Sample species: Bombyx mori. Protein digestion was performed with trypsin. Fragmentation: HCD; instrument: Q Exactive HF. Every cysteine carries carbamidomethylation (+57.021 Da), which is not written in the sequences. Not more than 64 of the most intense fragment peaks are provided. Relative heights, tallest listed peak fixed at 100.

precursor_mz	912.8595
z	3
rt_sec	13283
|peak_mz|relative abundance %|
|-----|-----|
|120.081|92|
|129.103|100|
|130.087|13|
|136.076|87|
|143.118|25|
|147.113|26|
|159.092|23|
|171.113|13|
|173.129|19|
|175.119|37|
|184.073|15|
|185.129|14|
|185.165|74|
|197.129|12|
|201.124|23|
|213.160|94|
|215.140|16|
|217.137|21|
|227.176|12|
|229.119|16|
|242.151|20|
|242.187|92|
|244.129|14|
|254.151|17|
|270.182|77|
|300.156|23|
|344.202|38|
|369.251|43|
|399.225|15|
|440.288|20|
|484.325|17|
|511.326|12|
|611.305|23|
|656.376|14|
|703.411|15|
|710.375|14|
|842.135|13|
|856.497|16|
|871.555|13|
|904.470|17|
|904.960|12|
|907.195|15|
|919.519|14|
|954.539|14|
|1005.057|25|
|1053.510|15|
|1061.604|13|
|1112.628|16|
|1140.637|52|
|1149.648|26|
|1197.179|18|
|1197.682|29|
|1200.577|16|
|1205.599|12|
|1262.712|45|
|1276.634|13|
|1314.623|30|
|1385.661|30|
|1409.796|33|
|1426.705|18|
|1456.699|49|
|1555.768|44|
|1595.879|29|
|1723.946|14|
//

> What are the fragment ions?
- 175.12: y1 +R
- 871.56: y7
- 1149.65: y9 +YD
- 1409.80: y11 +FI
- 1595.88: y12 +W
- 1723.95: y13 +Q
- 954.54: y15 2+ +AL
- 1005.06: y16 2+ +T
- 1061.60: y17 2+ +L
- 1140.64: y19 2+ +GT
- 1197.18: y20 2+ +I
- 842.14: y21 3+ +M
- 213.16: b2 +IV
- 344.20: b3 +M
- 185.17: a2
- 120.08: F immonium
- 136.08: Y immonium
- 159.09: W immonium
- 1197.68: y20 2+ M+1

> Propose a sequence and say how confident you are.
1. IVMIGTLTALQWFIYDAVKVWLR (confident)